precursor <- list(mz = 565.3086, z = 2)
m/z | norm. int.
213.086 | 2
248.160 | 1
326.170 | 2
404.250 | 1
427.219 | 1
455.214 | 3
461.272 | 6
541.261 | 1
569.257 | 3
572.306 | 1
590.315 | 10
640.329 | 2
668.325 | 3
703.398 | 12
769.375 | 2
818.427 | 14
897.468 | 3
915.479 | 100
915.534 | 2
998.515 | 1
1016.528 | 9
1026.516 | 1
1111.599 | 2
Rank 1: ITPDIEGGVTK
How sure: firm, 99%
Modifications: none
Bond coverage: 8 of 10
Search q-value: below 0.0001
Protein's organism: Caulobacter vibrioides
Observed mass: 1128.603 Da
Peak assignments:
ion	m/z
PD internal	213.086
y_2	248.160
PDI internal	326.170
y_4	404.250
b_4	427.219
PDIE internal	455.214
y_5	461.272
PDIEGG internal	569.257
y_6-H2O	572.306
y_6	590.315
y_7	703.398
y_8	818.427
y_9-H2O	897.468
y_9	915.479
y_10-H2O	998.515
y_10	1016.528

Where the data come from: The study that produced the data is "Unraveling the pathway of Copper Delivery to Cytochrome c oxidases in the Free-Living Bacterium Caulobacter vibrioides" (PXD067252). The biological source of the sample is Caulobacter vibrioides NA1000. The study examines how Caulobacter vibrioides delivers copper to its aa3-type and cbb3-type cytochrome c oxidases, including the roles of the FixI ATPase, the PccA chaperone, CtaG and the outer membrane receptor TccA. Label-free proteomics compared whole-cell proteomes of wild type and Cu-trafficking or oxidase mutants, and of cells grown aerobically or microaerobically in PYE medium. The sample: strain: NA1000; material: whole cells. Protein cleavage by trypsin. The data come from timsTOF Pro.